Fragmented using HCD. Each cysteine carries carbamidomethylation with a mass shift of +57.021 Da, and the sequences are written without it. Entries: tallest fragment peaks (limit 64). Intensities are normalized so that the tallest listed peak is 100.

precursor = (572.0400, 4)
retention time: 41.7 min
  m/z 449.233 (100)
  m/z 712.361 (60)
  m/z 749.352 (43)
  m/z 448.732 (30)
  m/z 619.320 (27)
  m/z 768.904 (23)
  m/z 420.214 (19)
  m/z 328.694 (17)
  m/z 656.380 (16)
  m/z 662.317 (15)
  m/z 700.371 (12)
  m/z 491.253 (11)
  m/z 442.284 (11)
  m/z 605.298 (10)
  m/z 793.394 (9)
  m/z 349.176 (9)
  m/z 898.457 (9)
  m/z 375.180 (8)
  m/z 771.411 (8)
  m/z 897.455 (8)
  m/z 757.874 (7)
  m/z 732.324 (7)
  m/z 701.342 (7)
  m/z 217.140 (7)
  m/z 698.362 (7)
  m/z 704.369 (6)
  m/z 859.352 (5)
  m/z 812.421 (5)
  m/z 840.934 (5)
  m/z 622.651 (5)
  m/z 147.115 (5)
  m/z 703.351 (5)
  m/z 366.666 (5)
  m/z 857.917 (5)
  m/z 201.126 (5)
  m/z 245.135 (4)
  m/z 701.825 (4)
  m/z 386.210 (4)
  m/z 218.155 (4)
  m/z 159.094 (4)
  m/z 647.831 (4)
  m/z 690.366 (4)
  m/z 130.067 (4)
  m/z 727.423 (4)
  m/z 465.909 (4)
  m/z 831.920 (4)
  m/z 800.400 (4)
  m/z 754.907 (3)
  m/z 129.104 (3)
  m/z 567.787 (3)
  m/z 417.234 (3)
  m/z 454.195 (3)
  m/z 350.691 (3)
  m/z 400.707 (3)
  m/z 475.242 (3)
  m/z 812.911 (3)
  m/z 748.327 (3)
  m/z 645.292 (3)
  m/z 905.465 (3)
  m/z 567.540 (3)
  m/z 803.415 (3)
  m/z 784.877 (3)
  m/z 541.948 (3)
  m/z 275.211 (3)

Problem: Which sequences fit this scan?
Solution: RITAEEAISHEWISGNAASDK
Assignment confidence: high

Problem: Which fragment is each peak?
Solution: y1-H2O = 129.104; y1 = 147.115; imm(W) = 159.094; IS internal = 201.126; y3 = 349.176; b6²⁺ = 350.691; y8-NH3²⁺ = 366.666; y8²⁺ = 375.180; b7²⁺ = 386.210; y4 = 420.214; b4 = 442.284; b12³⁺ = 475.242; y5 = 491.253; b14³⁺ = 541.948; parent-H2O⁴⁺ = 567.540; parent-NH3⁴⁺ = 567.787; y6 = 605.298; b11²⁺ = 619.320; b17³⁺ = 622.651; y7-NH3 = 645.292; y7 = 662.317; b6 = 700.371; b12-H2O²⁺ = 703.351; b12²⁺ = 712.361; y8-NH3 = 732.324; y8 = 749.352; y14²⁺ = 757.874; b13²⁺ = 768.904; b7 = 771.411; y15-NH3²⁺ = 784.877; y15²⁺ = 793.394; b14-H2O²⁺ = 803.415; b14²⁺ = 812.421; b15-H2O²⁺ = 831.920; b15²⁺ = 840.934; y16²⁺ = 857.917

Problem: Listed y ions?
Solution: y1, y3, y4, y5, y6, y7, y8, y14, y15 and y16.

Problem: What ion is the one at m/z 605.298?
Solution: m/z 605.298 is y6: the last 6 residues (NAASDK), charge 1+.

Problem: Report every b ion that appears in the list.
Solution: b4, b6, b7, b11, b12, b13, b14, b15 and b17.